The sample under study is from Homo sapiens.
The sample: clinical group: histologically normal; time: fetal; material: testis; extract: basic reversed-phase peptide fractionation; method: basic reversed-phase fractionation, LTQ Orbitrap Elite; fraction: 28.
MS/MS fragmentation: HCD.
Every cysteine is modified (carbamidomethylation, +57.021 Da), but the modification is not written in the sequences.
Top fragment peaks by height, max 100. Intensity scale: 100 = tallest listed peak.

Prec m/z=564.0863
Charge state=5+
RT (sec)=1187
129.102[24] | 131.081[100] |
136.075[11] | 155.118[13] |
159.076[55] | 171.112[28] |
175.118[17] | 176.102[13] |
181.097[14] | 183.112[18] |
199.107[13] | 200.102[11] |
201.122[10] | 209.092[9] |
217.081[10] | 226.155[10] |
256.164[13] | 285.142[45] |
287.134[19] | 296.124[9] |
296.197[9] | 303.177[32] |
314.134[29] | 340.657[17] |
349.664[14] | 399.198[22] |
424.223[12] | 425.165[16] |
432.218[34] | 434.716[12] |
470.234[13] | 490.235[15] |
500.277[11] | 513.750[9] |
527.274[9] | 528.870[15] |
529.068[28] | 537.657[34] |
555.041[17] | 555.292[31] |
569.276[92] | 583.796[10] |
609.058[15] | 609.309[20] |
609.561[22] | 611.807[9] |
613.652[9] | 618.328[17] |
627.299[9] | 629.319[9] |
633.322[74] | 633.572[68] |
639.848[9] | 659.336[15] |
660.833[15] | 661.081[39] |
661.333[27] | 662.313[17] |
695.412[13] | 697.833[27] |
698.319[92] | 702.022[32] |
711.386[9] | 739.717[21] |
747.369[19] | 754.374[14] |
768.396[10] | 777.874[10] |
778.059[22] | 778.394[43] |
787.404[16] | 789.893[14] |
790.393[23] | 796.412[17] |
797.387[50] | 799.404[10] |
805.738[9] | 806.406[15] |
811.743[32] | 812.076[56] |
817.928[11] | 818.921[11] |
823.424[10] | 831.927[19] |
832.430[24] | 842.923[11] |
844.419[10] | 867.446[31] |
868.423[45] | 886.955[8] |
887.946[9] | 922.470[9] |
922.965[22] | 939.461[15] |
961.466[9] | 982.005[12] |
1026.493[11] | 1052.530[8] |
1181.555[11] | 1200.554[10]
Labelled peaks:
y1	175.12
y2	303.18
y3	432.22
y4	569.28
y4²⁺	285.14
y5	698.32
y5²⁺	349.66
y6	797.39
y6²⁺	399.20
y7	868.42
y7²⁺	434.72
y8	939.46
y8²⁺	470.23
y9	1026.49
y9²⁺	513.75
y11	1200.55
y15²⁺	777.87
y17³⁺	613.65
y18³⁺	659.34
y20²⁺	1052.53
y20³⁺	702.02
y21³⁺	739.72
y22³⁺	778.06
y23³⁺	811.74
b2	159.08
b3	287.13
y5-H2O²⁺	340.66
b18-H2O²⁺	886.96
a2	131.08
int(LG)	171.11
int(PT-H2O)	181.10
int(PT)	199.11
int(AQ)	200.10
int(TD)	217.08
int(PTD-H2O)	296.12
int(PTD)	314.13
y22³⁺ iso1	778.39
y23³⁺ iso1	812.08
Rank 1: SAQPTDLGAHKRPASVSSSAAVEHEQR - high
Modified residues: none; Precursor error: -0.4 ppm; From protein: Interferon regulatory factor 2-binding protein 2 (IRF2BP2, Q7Z5L9); Protein positions: 226-252; Taxon: Homo sapiens; Stretches of unproven order: S1-A2, G8-A9, K11-R12, P13-V16